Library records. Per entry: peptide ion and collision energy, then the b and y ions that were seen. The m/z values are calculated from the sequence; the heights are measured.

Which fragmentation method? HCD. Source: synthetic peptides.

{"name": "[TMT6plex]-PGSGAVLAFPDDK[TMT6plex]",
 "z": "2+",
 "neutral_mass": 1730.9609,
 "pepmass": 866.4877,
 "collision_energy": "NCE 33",
 "moz": [327.22, 376.28, 384.24, 471.28, 491.30, 528.30, 599.34, 606.33, 698.40, 703.38, 811.49, 850.45, 882.52, 921.49, 1029.59, 1034.57, 1133.64, 1204.68, 1241.67, 1261.70, 1356.70],
 "height": [10, 999, 100, 130, 589, 100, 270, 20, 340, 539, 270, 190, 350, 130, 200, 90, 30, 10, 70, 20, 60],
 "annotation": ["b1", "y1", "b2", "b3", "y2", "b4", "b5", "y3", "b6", "y4", "b7", "y5", "b8", "y6", "b9", "y7", "y8", "y9", "b11", "y10", "b12"]}

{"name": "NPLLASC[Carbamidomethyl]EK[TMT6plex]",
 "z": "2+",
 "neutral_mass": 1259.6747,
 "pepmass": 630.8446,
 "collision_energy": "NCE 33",
 "moz": [212.10, 325.19, 376.28, 376.69, 438.27, 505.32, 509.31, 573.82, 665.35, 752.38, 823.42, 936.50, 1049.59],
 "height": [390, 799, 380, 40, 260, 140, 110, 110, 280, 749, 999, 440, 80],
 "annotation": ["b2", "b3", "y1", "y4++", "b4", "y2", "b5", "y8++", "y3", "y4", "y5", "y6", "y7"]}

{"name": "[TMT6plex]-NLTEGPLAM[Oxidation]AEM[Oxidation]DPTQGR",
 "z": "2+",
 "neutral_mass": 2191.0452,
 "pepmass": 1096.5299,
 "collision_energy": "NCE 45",
 "moz": [175.12, 232.14, 344.21, 360.20, 457.30, 461.25, 558.30, 673.33, 687.39, 744.41, 841.46, 954.55, 1025.58],
 "height": [130, 50, 490, 110, 200, 20, 999, 20, 150, 190, 40, 70, 50],
 "annotation": ["y1", "y2", "b1", "y3", "b2", "y4", "y5", "y6", "b4", "b5", "b6", "b7", "b8"]}

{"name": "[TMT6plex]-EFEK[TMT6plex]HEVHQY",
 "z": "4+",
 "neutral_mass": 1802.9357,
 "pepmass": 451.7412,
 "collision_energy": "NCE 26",
 "moz": [182.08, 310.14, 359.21, 377.22, 390.55, 420.23, 453.26, 496.79, 498.94, 506.28, 541.63, 546.27, 565.32, 629.85, 635.32, 675.31, 679.38, 747.91, 812.37],
 "height": [200, 70, 60, 170, 50, 340, 220, 729, 939, 160, 390, 50, 160, 549, 150, 100, 999, 120, 20],
 "annotation": ["y1", "y2", "b1", "b5+++", "y7+++", "b6+++", "b7+++", "b4++", "b8+++", "b2", "b9+++", "y4", "b5++", "b6++", "b3", "y5", "b7++", "b8++", "y6"]}

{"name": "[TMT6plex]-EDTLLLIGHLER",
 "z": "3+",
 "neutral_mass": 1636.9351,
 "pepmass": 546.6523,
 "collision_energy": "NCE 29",
 "moz": [175.12, 277.66, 304.16, 306.17, 362.71, 417.25, 419.25, 474.24, 475.79, 554.30, 575.29, 611.33, 688.37, 724.41, 732.42, 801.46, 837.49, 914.54, 950.58, 1027.62, 1084.65],
 "height": [80, 160, 30, 180, 250, 100, 140, 40, 70, 190, 240, 999, 719, 639, 20, 859, 330, 480, 80, 40, 50],
 "annotation": ["y1", "y4++", "y2", "y5++", "y6++", "y3", "y7++", "b2", "y8++", "y4", "b3", "y5", "b4", "y6", "b11++", "b5", "y7", "b6", "y8", "b7", "b8"]}

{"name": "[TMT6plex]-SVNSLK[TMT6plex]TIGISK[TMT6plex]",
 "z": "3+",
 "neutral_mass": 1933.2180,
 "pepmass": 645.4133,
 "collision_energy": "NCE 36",
 "moz": [317.20, 376.28, 416.27, 463.31, 544.35, 576.39, 594.87, 602.91, 617.35, 633.41, 651.41, 659.45, 679.92, 702.96, 730.43, 736.47, 746.50, 759.98, 779.98, 809.52, 847.55, 1087.69, 1188.74, 1204.80, 1358.84],
 "height": [320, 290, 190, 519, 509, 110, 609, 230, 190, 999, 490, 130, 470, 170, 160, 290, 350, 310, 140, 290, 420, 30, 50, 30, 30],
 "annotation": ["b1", "y1", "b2", "y2", "b6++", "y3", "b7++", "y7++", "b4", "y4", "b8++", "y8++", "b9++", "y9++", "b5", "b10++", "y5", "y10++", "b11++", "y11++", "y6", "b6", "b7", "y7", "b9"]}

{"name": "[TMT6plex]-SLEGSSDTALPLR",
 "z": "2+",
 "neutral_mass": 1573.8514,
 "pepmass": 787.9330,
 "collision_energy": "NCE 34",
 "moz": [175.12, 317.20, 385.26, 430.29, 498.34, 559.33, 569.38, 616.35, 670.42, 703.38, 785.45, 790.41, 872.48, 905.44, 1006.49, 1016.54, 1077.53, 1145.58, 1190.61, 1400.75],
 "height": [839, 609, 450, 380, 70, 549, 90, 110, 999, 120, 40, 70, 80, 699, 130, 230, 280, 130, 230, 100],
 "annotation": ["y1", "b1", "y3", "b2", "y4", "b3", "y5", "b4", "y6", "b5", "y7", "b6", "y8", "b7", "b8", "y10", "b9", "y11", "b10", "b12"]}

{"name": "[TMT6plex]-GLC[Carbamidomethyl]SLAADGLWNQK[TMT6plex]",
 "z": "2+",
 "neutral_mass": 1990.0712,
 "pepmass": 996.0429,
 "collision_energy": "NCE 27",
 "moz": [287.19, 376.28, 400.28, 504.33, 560.31, 618.38, 647.34, 760.42, 804.46, 831.46, 902.50, 917.54, 974.56, 1017.52, 1074.55, 1089.59, 1160.63, 1187.63, 1231.66, 1344.75, 1373.71, 1431.78, 1487.75, 1615.81],
 "height": [80, 340, 230, 200, 170, 260, 150, 260, 220, 260, 170, 60, 999, 879, 40, 130, 120, 90, 120, 30, 40, 40, 30, 20],
 "annotation": ["b1", "y1", "b2", "y2", "b3", "y3", "b4", "b5", "y4", "b6", "b7", "y5", "y6", "b8", "b9", "y7", "y8", "b10", "y9", "y10", "b11", "y11", "b12", "b13"]}

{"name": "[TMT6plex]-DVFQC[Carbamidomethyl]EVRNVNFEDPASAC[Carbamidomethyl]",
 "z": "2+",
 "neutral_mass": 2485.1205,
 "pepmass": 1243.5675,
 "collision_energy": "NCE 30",
 "moz": [179.05, 250.09, 337.12, 345.20, 444.27, 505.21, 591.33, 620.23, 719.39, 738.88, 795.90, 869.43, 879.42, 933.95, 991.47, 1008.47, 1039.99, 1075.51, 1107.53, 1119.03, 1154.55, 1476.75, 1478.67, 1981.93],
 "height": [50, 20, 20, 90, 60, 180, 40, 20, 30, 20, 30, 20, 10, 70, 999, 40, 30, 70, 20, 60, 80, 10, 10, 30],
 "annotation": ["y1", "y2", "y3", "b1", "b2", "y5", "b3", "y6", "b4", "b10++", "b11++", "b12++", "b5", "b13++", "b14++", "b6", "b15++", "b16++", "b7", "b17++", "b18++", "b10", "y13", "b14"]}

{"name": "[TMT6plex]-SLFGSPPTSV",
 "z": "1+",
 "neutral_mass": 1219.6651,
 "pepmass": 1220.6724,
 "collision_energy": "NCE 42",
 "moz": [205.12, 306.17, 317.20, 403.22, 430.29, 500.27, 577.35, 634.38, 721.41],
 "height": [70, 50, 999, 210, 589, 250, 360, 340, 80],
 "annotation": ["y2", "y3", "b1", "y4", "b2", "y5", "b3", "b4", "b5"]}

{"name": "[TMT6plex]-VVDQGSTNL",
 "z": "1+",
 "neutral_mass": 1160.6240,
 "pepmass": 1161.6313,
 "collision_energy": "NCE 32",
 "moz": [246.14, 329.24, 428.31, 543.33, 671.39, 728.41, 815.45, 916.49, 1030.54],
 "height": [30, 509, 430, 999, 310, 220, 240, 130, 240],
 "annotation": ["y2", "b1", "b2", "b3", "b4", "b5", "b6", "b7", "b8"]}